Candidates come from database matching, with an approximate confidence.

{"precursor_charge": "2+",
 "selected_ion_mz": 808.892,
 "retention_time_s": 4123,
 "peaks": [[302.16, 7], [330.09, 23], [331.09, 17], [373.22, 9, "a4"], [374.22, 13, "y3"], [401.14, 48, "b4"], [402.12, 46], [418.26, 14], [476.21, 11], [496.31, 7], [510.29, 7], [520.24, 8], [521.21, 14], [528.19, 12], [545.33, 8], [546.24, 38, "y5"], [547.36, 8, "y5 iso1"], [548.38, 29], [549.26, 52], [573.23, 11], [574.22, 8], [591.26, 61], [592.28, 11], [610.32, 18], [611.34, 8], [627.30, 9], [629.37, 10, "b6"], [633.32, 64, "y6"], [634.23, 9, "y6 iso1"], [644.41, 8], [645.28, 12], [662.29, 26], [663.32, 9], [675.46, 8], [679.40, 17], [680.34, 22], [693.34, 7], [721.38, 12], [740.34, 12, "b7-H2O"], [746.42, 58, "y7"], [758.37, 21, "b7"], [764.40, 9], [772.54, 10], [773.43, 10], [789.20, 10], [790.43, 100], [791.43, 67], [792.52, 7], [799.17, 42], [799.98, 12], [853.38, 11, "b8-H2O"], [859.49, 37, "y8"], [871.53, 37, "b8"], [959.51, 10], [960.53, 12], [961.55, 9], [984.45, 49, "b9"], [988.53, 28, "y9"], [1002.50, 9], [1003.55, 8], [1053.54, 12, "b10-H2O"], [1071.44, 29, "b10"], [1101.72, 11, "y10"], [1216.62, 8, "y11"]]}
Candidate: N(deam)GVEDLEIISGDQAR - 0.95
Calculated mass: 1615.7689 Da
Explained intensity: 39%
Bond coverage: 8 of 14
Taxon: Butyrivibrio fibrisolvens
Order taken from the database: N1-E4, G11-D12, Q13-R15

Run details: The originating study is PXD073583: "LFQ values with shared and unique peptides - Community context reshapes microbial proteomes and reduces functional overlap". Synthetic consortia of gut-derived bacteria were grown as single cultures, pairwise cultures and four-member communities in YCFA medium with wheat straw fiber or fructose as the carbon source. Proteomes of cell pellets and supernatants were profiled to test how community partners, versus carbon source, shape each species' protein abundance and functional overlap. Conditions of this sample: medium: YCFA medium. Digest: trypsin. Fragmentation: CID. MS2 resolution: low (0.5 m/z tolerance).